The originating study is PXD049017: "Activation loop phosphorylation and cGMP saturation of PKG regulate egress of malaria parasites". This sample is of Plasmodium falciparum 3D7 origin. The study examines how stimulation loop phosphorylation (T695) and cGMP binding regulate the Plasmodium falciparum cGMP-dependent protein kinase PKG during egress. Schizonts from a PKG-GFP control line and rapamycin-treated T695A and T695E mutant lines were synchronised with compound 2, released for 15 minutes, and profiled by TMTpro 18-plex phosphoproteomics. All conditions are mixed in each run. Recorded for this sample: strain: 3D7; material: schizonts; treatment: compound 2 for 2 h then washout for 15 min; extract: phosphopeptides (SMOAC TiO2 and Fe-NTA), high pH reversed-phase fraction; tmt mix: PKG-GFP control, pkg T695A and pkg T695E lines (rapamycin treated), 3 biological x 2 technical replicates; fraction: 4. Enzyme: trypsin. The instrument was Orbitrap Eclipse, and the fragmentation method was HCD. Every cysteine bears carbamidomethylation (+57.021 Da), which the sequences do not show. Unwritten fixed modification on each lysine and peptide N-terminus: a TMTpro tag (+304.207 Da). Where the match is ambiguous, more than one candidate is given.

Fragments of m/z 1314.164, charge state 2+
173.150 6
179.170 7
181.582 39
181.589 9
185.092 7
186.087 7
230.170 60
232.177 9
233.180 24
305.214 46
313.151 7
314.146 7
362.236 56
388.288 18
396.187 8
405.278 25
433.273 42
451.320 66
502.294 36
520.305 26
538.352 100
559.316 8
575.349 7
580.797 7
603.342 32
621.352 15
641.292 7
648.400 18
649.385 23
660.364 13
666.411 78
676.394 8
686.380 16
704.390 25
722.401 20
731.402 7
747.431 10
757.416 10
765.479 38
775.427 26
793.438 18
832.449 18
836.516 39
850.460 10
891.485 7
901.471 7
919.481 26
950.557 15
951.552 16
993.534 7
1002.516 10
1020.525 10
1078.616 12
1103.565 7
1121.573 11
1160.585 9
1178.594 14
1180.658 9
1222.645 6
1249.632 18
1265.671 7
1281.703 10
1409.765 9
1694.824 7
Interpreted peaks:
538.352	y2
666.411	y3
451.320	y1
362.236	b1
305.214	intact tag
433.273	b2
836.516	y5
765.479	y4
502.294	b3-H2O
603.342	b4-H2O
919.481	b8-H3PO4
520.305	b3
775.427	b6-H2O
704.390	b5-H2O
405.278	a2
649.385	y3-NH3
722.401	b5
832.449	b7-H2O
648.400	y3-H2O
793.438	b6
1249.632	b12-H3PO4
950.557	y6
621.352	b4
1178.594	b11-H3PO4
1078.616	y8
1121.573	b10-H3PO4
850.460	b7
1020.525	b9-H3PO4
314.146	int(GANA)
186.087	int(AN)
Leading candidate: GASTTAGS(ph)TTGATTGANAVQSK
Probability: 0.75
Alternatives: GASTTAGST(ph)TGATTGANAVQSK - 0.10; GASTTAGSTT(ph)GATTGANAVQSK - 0.05
Protein match: Knob-associated histidine-rich protein (PF3D7_0202000, Q9TY99)
Residues: 596-617
Organism: Plasmodium falciparum